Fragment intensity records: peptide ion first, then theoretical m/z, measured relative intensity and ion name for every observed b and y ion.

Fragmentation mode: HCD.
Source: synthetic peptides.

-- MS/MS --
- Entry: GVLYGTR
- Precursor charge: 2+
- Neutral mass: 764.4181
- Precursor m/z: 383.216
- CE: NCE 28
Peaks
157.097;270 [b2]  175.119;80 [y1]  270.181;100 [b3]  276.167;20 [y2]  305.171;70 [y5 2+]
333.188;640 [y3]  496.251;1000 [y4]  609.336;960 [y5]

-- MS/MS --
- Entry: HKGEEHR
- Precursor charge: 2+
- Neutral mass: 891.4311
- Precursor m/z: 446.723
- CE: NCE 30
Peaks
175.119;180 [y1]  266.161;220 [b2]  312.178;240 [y2]  378.193;220 [y6 2+]  441.220;60 [y3]
452.225;20 [b4]  570.263;30 [y4]  581.268;90 [b5]  627.284;1000 [y5]  718.327;50 [b6]
755.379;420 [y6]

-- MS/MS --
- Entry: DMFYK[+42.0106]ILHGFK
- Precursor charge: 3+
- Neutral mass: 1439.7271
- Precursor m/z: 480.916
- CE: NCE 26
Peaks
147.113;40 [y1]  247.075;190 [b2]  294.181;20 [y2]  351.203;80 [y3]  357.719;20 [y6 2+]
394.143;30 [b3]  442.771;230 [y7 2+]  488.262;70 [y4]  524.303;570 [y8 2+]  597.837;1000 [y9 2+]
601.346;120 [y5]  663.357;10 [y10 2+]  714.430;180 [y6]  884.535;180 [y7]  1047.599;20 [y8]

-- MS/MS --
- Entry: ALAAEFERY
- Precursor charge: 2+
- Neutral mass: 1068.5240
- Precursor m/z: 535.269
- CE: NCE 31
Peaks
182.081;220 [y1]  185.128;820 [b2]  256.166;370 [b3]  327.203;50 [b4]  338.182;100 [y2]
407.690;10 [y6 2+]  443.209;10 [y7 2+]  456.245;20 [b5]  467.225;90 [y3]  499.751;10 [y8 2+]
614.293;350 [y4]  743.336;390 [y5]  814.373;520 [y6]  885.410;1000 [y7]  888.457;20 [b8]
998.494;20 [y8]